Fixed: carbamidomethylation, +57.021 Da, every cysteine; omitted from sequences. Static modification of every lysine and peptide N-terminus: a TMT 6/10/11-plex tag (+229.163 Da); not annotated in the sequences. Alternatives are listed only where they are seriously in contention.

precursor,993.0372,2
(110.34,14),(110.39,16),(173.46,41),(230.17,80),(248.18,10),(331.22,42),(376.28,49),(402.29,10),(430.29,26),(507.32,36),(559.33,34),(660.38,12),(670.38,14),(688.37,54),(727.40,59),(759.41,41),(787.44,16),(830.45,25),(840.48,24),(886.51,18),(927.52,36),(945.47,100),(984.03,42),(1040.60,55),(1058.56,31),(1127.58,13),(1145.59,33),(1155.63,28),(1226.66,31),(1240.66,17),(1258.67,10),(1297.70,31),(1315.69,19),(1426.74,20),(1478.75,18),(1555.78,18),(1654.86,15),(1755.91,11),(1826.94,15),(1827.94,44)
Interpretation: TVEEAADLSLGYMK
Confidence: 99%
Other contenders: none in contention
Mods: only the fixed ones
Chemical formula: C82[13C]8H147N17[15N]2O28S
Monoisotopic mass: 1984.0593 Da
Mass error: +0.3 ppm
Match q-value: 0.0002
Taxon: Homo sapiens
Neutral mass: 1984.060 Da
Order not shown by the fragments: none
Peaks accounted for: y1 at 376.28 | y2 at 507.32 | y3 at 670.38 | y4 at 727.40 | y5 at 840.48 | y6 at 927.52 | y7 at 1040.60 | y8 at 1155.63 | y9 at 1226.66 | y10 at 1297.70 | y11 at 1426.74 | y12 at 1555.78 | y13 at 1654.86 | b1 at 331.22 | b2 at 430.29 | b3 at 559.33 | b4 at 688.37 | b5 at 759.41 | b6 at 830.45 | b7 at 945.47 | b8 at 1058.56 | b9 at 1145.59 | b10 at 1258.67 | b11 at 1315.69 | b12 at 1478.75 | b9-H2O at 1127.58 | b10-H2O at 1240.66 | a2 at 402.29 | a4 at 660.38 | precursor-H2O^2+ at 984.03 | cleaved tag at 230.17

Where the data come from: Organism(s): Homo sapiens. Experimental condition: material: sperm from semen; clinical group: normal. Peptides were produced with trypsin as the protease. Instrument and fragmentation method: Orbitrap Fusion, HCD.